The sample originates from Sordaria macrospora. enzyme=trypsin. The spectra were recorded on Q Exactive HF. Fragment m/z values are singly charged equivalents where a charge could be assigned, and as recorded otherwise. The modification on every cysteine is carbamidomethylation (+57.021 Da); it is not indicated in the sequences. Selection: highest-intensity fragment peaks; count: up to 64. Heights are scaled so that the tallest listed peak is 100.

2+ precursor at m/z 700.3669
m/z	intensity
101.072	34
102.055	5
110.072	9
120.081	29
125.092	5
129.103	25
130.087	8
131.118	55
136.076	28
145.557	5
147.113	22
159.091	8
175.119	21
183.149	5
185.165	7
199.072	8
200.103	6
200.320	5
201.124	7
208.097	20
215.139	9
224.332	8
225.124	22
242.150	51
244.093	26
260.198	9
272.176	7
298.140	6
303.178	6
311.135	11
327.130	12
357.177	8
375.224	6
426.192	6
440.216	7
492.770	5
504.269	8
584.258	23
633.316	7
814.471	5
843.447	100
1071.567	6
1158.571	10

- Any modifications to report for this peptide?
  None to report.

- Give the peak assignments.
  101.072 = imm Q | 102.055 = imm E | 129.103 = y1-H2O+ | 130.087 = y1-NH3+ | 147.113 = y1+ | 225.124 = b2-NH3+ | 242.150 = b2+ | 260.198 = y2+ | 357.177 = b3+ | 375.224 = y3+ | 440.216 = b4-H2O+ | 504.269 = y4+ | 584.258 = int(PLEED) | 633.316 = y5+ | 843.447 = y7+

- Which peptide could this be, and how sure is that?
  IQDTVPLEEDLK
Estimated confidence: firm

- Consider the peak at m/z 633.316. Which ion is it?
  The m/z 633.316 peak is y5+, meaning the last 5 residues (EEDLK), charge 1+.

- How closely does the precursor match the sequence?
  The calculated m/z comes out at 700.3694, for an error of -3.6 ppm.

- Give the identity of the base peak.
  Assignment for m/z 843.447: y7+, i.e. the last 7 residues (PLEEDLK), charge 1+.

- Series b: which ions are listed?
  b2 and b3.